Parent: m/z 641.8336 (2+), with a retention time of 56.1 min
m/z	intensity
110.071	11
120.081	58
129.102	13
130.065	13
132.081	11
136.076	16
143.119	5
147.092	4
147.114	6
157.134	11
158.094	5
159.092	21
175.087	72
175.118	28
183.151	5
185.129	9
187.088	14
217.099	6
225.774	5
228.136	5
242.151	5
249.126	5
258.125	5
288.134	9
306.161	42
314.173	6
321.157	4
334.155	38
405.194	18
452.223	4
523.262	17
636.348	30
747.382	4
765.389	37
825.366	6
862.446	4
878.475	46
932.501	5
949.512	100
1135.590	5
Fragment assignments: 175.118 (y(1) +R), 452.223 (y(3) +NY), 523.262 (y(4) +A), 636.348 (y(5) +I), 765.389 (y(6) +E), 878.475 (y(7) +L), 949.512 (y(8) +A), 1135.590 (y(9) +W), 334.155 (b(2) +FW), 405.194 (b(3) +A), 158.094 (y(1)-17), 321.157 (y(2)-17), 747.382 (y(6)-18), 306.161 (a(2)), 157.134 (AL-28 internal), 185.129 (AL internal), 258.125 (WA internal), 314.173 (ALE internal), 120.081 (imm F), 136.076 (imm Y), 159.092 (imm W)
Match: FWALEIANYR, 0.99
Calculated mass: 1281.6506 Da | Mass error: +1.6 ppm | Share of listed intensity explained: 71% | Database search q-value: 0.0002 | Residues the ladder does not order: N8-Y9

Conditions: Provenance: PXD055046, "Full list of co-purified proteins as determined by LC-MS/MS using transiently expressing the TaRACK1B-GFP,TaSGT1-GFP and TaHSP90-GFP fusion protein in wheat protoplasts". The biological source of the sample is Triticum aestivum. Sample details: material: protoplasts; genotype: transient expression of TaSGT1-GFP; treatment: bait TaSGT1-GFP; time: 16 h after transfection; extract: immunoprecipitation eluate. Protein cleavage by trypsin. Precursors were fragmented using HCD.